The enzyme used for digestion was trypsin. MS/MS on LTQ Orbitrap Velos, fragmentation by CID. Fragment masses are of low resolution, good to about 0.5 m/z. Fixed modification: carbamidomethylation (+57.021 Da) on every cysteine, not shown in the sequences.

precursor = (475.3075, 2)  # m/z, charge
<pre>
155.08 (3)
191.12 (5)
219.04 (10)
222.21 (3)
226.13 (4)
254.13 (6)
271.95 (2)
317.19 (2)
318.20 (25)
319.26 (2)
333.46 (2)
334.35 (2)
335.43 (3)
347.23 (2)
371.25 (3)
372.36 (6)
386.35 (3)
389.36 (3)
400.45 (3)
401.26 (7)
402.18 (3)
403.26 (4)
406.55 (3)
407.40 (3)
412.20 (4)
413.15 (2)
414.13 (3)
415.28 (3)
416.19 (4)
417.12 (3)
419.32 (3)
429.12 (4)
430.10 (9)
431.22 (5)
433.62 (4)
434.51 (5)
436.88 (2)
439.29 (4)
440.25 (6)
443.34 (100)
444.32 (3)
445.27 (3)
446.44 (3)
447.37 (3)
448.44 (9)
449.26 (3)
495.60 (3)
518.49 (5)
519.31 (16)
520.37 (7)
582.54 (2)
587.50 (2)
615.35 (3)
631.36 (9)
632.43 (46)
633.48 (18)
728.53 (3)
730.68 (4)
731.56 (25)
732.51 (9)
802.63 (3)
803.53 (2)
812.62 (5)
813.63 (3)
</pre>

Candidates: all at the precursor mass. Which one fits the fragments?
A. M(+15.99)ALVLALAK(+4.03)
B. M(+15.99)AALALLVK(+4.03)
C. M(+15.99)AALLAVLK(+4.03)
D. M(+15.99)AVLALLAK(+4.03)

M(+15.99)AVLALLAK(+4.03), choice D. b and y ion matches: 11 for A, 6 for B, 7 for C and 14 for D.

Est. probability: 0.99
Matched peaks: 632.43 y6; 731.56 y7; 318.20 b3 or y3-NH3; 633.48 y6 iso1; 519.31 y5; 219.04 b2; 732.51 y7 iso1; 448.44 y4; 520.37 y5 iso1; 191.12 a2; 403.26 a4; 802.63 y8; 615.35 b6; 449.26 y4 iso1; 728.53 b7; 222.21 y2